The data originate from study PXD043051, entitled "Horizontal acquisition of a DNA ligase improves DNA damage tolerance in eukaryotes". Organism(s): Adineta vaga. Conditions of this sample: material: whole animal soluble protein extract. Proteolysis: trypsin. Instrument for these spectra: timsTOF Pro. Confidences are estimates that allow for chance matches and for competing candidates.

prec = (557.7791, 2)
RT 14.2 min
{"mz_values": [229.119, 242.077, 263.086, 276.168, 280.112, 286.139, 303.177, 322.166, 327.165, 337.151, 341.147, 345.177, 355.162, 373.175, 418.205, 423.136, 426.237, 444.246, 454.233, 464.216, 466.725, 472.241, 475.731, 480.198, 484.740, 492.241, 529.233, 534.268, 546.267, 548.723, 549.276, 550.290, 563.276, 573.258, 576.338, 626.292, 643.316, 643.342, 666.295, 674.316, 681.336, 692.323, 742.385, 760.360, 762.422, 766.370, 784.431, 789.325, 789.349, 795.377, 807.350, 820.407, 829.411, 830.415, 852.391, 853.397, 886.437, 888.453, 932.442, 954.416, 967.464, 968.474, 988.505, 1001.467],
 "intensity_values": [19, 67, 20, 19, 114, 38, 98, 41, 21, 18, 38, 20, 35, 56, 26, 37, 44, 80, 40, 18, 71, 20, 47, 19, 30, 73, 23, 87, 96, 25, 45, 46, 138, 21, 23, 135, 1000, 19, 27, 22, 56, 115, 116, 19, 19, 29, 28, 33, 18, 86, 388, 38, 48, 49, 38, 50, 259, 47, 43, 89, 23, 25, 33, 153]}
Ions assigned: b2 = 229.119 | b3 = 286.139 | y2 = 303.177 | y5(2+) = 322.166 | internal PQD = 341.147 | a4 = 345.177 | b4-H2O = 355.162 | b4 = 373.175 | y3 = 418.205 | a5 = 444.246 | b5-H2O = 454.233 | b5 = 472.241 | y4-NH3 = 529.233 | y4 = 546.267 | y5-NH3 = 626.292 | y5 = 643.316 | y6 = 742.385 | y7 = 829.411 | y7 iso1 = 830.415 | y8 = 886.437 | y9 = 1001.467
Likeliest peptide: LDGSVPQDQR
Match probability: 0.99
Monoisotopic mass: 1113.5415 Da
Mass error: +2.0 ppm
Bond coverage: 8 of 9
Observed mass: 1113.544 Da
Order not fixed by the main ion series: Q9-R10